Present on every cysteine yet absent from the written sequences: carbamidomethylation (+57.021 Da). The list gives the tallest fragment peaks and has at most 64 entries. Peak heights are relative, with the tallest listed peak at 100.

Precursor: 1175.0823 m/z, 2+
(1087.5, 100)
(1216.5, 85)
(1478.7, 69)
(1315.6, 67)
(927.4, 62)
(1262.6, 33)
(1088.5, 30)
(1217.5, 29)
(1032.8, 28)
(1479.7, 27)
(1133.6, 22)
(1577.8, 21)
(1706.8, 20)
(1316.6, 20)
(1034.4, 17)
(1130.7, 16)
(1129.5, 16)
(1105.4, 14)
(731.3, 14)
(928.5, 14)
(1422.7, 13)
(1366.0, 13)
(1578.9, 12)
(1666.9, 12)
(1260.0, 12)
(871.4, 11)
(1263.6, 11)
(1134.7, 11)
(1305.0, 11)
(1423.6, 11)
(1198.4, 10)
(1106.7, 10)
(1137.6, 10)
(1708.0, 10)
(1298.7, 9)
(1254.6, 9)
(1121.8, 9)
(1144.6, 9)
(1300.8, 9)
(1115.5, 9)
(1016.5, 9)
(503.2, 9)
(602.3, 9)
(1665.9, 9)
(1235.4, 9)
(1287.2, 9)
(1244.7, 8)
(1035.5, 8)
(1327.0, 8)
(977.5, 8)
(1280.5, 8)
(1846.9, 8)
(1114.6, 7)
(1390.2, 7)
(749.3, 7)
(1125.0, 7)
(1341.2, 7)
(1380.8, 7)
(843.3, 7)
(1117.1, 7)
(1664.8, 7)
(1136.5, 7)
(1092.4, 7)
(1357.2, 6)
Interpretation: DGLPFIEVYVECPVEVAEQR
Match confidence: 90%
Runners-up: none close
Molecular formula: C105H161N25O34S
Monoisotopic mass: 2348.1358 Da
Precursor mass error: +6.0 ppm
Backbone bonds with an ion: 11 of 19
From protein: Adenylyl-sulfate kinase (met14, Q9P7G9)
Precursor neutral mass: 2348.150 Da
Peaks accounted for:
y4 503.2
y5 602.3
y6 731.3
y8 927.4
y9 1087.5
y10 1216.5
y11 1315.6
y12 1478.7
y13 1577.8
y14 1706.8
y17 2+ 1032.8
b8 871.4
b9 1034.4
b10 1133.6
b11 1262.6
b12 1422.7
b16 1846.9
b9-H2O 1016.5
b10-H2O 1115.5
b11-H2O 1244.7
a8 843.3
y8 isotope 928.5
b9 isotope 1035.5
y9 isotope 1088.5
b10 isotope 1134.7
y10 isotope 1217.5
b11 isotope 1263.6
y11 isotope 1316.6
b12 isotope 1423.6
y12 isotope 1479.7
y13 isotope 1578.9
y14 isotope 1708.0

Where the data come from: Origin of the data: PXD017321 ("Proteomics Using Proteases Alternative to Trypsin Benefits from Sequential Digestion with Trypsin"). Sample from Schizosaccharomyces pombe OY26. Recorded for this sample: strain: oy26; material: whole cell lysate; extract: in-gel digest with AspN. Proteolysis was carried out with Asp-N. Spectra were acquired by CID fragmentation; the instrument was LTQ Orbitrap Elite. Fragment masses are of low resolution, good to about 0.5 m/z.